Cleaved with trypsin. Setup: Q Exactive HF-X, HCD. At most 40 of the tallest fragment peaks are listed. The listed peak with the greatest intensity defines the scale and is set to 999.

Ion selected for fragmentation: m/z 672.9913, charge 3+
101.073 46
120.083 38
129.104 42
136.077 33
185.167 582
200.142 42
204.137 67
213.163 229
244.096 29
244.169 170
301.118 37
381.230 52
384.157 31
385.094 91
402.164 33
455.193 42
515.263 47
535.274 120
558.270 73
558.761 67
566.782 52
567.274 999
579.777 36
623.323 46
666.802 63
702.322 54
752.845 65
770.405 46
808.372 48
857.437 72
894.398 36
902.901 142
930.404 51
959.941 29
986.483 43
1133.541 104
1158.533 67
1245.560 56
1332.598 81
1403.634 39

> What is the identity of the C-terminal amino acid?
Residue: lysine (K).

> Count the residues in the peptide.
A total of 19 residues.

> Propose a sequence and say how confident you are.
VLGDQTASSGDESFNQHPK 99%

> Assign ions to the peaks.
Q immonium at 101.073; F immonium at 120.083; y1-H2O at 129.104; a2 at 185.167; b2 at 213.163; internal-DQ at 244.096; y2 at 244.169; internal-GDQ at 301.118; y3 at 381.230; internal-GDQT at 402.164; y12++ at 666.802; y13++ at 702.322; y14++ at 752.845; y6 at 770.405; y7 at 857.437; y17++ at 902.901; y8 at 986.483; y10 at 1158.533; y11 at 1245.560; y12 at 1332.598; y13 at 1403.634

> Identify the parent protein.
Amino acid ABC transporter substrate-binding protein (KII88_03195, A0AB35FXZ8, Leuconostoc gelidum), residues 164 to 182 (other genes whose proteins hold it: 2).

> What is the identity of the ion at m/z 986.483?
The peak at m/z 986.483 is y8: the last 8 residues (ESFNQHPK), charge 1+.

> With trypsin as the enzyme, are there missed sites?
Zero missed sites.